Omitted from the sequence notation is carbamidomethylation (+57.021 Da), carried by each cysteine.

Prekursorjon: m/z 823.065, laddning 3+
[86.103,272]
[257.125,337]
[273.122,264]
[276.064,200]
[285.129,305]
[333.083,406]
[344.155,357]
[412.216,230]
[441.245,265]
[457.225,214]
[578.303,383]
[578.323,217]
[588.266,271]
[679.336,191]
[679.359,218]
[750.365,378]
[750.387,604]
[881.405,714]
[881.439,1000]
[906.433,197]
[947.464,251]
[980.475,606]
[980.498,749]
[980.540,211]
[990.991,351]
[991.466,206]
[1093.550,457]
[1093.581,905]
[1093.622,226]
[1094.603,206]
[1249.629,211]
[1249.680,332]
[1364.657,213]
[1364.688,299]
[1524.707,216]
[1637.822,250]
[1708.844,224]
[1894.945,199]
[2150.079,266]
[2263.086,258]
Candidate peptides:
* AAGSSLSGQAICDGVLVMATHFFK	99%
Mods: only the fixed ones
Explained intensity: 51%
Backbone bonds with an ion: 14 of 23
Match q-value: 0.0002
Marked peaks: 441.25 [y3+], 578.30 [y4+], 679.36 [y5+], 750.39 [y6+], 881.44 [y7+], 980.50 [y8+], 1093.58 [y9+], 1249.68 [y11+], 1364.69 [y12+], 1524.71 [y13+], 1637.82 [y14+], 1708.84 [y15+], 947.46 [y17++], 990.99 [y18++], 276.06 [internal-CD], 333.08 [internal-CDG], 344.16 [internal-SGQA]

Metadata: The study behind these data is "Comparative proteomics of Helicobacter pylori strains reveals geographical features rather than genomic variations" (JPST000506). Experimental condition: organism: Helicobacter pylori. Cleavage enzyme: trypsin.